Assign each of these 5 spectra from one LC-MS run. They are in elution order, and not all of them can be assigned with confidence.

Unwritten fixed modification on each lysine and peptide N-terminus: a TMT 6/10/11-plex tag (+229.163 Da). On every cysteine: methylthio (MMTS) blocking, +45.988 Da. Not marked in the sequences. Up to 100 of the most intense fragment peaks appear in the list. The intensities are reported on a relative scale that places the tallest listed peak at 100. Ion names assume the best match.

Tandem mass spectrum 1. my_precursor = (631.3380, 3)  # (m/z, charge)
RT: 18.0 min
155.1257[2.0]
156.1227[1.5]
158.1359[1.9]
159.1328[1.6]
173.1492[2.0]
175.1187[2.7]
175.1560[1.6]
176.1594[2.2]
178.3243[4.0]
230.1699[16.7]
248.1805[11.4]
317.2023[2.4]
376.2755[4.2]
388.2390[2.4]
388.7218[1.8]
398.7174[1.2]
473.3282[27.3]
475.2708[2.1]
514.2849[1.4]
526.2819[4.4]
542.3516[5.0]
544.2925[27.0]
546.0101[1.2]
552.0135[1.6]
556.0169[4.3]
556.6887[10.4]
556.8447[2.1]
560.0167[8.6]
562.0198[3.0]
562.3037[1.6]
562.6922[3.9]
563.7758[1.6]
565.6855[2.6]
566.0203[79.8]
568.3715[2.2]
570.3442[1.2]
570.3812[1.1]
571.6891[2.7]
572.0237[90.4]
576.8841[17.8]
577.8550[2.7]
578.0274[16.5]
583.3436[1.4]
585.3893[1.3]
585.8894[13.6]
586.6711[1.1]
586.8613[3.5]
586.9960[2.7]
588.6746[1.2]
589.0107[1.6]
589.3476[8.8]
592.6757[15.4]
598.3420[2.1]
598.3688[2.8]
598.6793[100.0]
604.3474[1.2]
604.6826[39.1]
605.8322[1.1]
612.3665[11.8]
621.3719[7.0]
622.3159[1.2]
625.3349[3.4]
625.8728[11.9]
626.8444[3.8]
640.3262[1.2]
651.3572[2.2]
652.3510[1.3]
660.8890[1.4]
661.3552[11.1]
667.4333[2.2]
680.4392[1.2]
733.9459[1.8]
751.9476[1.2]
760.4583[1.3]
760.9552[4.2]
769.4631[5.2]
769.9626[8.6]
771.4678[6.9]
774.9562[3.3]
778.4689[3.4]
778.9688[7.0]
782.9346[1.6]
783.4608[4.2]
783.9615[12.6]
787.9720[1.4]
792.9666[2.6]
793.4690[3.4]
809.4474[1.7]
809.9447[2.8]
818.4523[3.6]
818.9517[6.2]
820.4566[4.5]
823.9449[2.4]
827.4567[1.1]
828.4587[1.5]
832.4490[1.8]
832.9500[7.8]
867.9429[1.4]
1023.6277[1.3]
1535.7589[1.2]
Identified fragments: 230.1699 -> tag ion; 317.2023 -> b1; 376.2755 -> y1; 388.2390 -> b2; 398.7174 -> y4++; 473.3282 -> y2; 475.2708 -> b3; 542.3516 -> y3-H3PO4; 544.2925 -> b4-H3PO4; 576.8841 -> y6-H3PO4++; 577.8550 -> b7-H3PO4++; 598.6793 -> p-H3PO4+++; 622.3159 -> y3-H2O; 625.3349 -> p-H2O+++; 625.8728 -> y6++; 626.8444 -> b7++; 640.3262 -> y3; 661.3552 -> b8-H3PO4++
Candidate: SASS[Phospho]PKRS[Phospho]PK
Match confidence: 99%
Runners-up: n/a

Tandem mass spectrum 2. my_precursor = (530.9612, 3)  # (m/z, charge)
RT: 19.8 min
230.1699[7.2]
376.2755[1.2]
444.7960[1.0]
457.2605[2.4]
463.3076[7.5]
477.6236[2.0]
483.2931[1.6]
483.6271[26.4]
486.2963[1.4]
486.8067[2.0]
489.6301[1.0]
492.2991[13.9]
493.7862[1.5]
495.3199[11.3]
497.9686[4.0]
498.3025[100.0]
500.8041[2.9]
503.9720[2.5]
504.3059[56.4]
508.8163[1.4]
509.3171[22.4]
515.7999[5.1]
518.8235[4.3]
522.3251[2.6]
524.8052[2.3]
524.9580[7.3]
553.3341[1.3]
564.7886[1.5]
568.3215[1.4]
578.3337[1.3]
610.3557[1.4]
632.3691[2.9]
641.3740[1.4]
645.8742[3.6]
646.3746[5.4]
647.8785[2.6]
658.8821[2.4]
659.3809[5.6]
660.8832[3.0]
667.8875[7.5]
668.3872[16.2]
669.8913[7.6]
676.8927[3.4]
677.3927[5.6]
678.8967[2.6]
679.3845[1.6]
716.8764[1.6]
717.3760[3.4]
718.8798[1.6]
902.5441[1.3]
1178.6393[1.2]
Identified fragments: 230.1699 -> tag ion; 376.2755 -> y1; 457.2605 -> b3-H3PO4; 463.3076 -> y2; 498.3025 -> p-H3PO4+++; 515.7999 -> b6-H3PO4++; 518.8235 -> y5++; 524.9580 -> p-H2O+++; 553.3341 -> y6-H3PO4++; 564.7886 -> b6++; 578.3337 -> y3; 679.3845 -> y4
Candidate: GTS[Phospho]KTDSK
Match confidence: 95%
Runners-up: n/a

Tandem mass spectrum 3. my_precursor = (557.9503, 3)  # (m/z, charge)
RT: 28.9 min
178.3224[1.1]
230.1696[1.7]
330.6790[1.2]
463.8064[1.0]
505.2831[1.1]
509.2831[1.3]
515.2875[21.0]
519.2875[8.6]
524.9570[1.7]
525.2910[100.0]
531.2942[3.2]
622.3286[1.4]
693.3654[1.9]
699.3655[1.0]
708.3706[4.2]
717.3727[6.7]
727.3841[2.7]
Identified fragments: 230.1696 -> tag ion; 505.2831 -> y4; 525.2910 -> p-H3PO4+++; 622.3286 -> y14-H3PO4++; 699.3655 -> b7-H2O; 717.3727 -> b7
Candidate: TSGGAGGLGS[Phospho]LRSSR
Match confidence: 40%
Runners-up: TSGGAGGLGSLRS[Phospho]SR [10%]; TSGGAGGLGSLRSS[Phospho]R [10%]; none of these [40%]
The fragments leave the site open.

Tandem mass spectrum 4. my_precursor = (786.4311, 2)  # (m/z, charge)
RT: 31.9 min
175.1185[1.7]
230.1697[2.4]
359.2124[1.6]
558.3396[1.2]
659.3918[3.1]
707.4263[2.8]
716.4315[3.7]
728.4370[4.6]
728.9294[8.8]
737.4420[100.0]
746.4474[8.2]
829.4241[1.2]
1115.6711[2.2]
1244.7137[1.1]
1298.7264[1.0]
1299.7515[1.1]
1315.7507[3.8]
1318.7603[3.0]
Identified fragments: 175.1185 -> y1; 230.1697 -> tag ion; 359.2124 -> b1; 558.3396 -> y9-H3PO4++; 737.4420 -> p-H3PO4++; 829.4241 -> b7-H3PO4; 1115.6711 -> y9-H3PO4; 1299.7515 -> b9-H3PO4
Candidate: EGGSSLS[Phospho]IKR
Match confidence: 35%
Runners-up: EGGS[Phospho]SLSIKR [30%]; EGGSS[Phospho]LSIKR [25%]
The fragments leave the site open.

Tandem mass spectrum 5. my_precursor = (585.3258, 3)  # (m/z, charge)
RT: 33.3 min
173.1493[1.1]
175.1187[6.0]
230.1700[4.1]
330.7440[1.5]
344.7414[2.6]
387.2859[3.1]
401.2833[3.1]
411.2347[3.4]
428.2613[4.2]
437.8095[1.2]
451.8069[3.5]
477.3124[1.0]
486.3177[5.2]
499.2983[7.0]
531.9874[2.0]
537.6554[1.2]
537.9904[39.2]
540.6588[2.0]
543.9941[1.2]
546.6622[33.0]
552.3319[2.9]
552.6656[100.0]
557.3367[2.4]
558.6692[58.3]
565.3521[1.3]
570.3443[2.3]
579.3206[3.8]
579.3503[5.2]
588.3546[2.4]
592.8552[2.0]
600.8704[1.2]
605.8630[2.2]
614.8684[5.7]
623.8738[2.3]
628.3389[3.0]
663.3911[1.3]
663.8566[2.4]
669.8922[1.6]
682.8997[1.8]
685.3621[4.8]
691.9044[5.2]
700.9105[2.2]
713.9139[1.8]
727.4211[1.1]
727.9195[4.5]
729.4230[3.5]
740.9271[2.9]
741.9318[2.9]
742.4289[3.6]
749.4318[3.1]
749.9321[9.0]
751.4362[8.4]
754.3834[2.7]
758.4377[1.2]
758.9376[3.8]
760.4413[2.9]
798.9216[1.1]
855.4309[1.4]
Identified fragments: 175.1187 -> y1; 230.1700 -> tag ion; 344.7414 -> b2++; 401.2833 -> b3++; 411.2347 -> y4-NH3; 428.2613 -> y4; 451.8069 -> b4++; 486.3177 -> b5-H3PO4++; 499.2983 -> y5; 552.6656 -> p-H3PO4+++; 579.3206 -> p-H2O+++; 579.3503 -> b7-H3PO4++; 614.8684 -> b8-H3PO4++; 628.3389 -> y6; 663.3911 -> b9-H3PO4++; 663.8566 -> b8++; 685.3621 -> y7; 691.9044 -> b10-H3PO4++; 754.3834 -> y8-H3PO4; 855.4309 -> y9-H3PO4
Candidate: TKLTS[Phospho]GEAPGVR
Match confidence: 95%
Runners-up: n/a

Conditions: Biological source: Mus musculus. The sample: strain: C57BL/6J; material: quadriceps muscle; extract: TiO2 phosphopeptide enrichment (acetyl-lysine flow-through); sex: female; mixed groups: young, aged, aged + Corylin, pooled reference. For digestion, trypsin was used. Instrument: Orbitrap Fusion Lumos.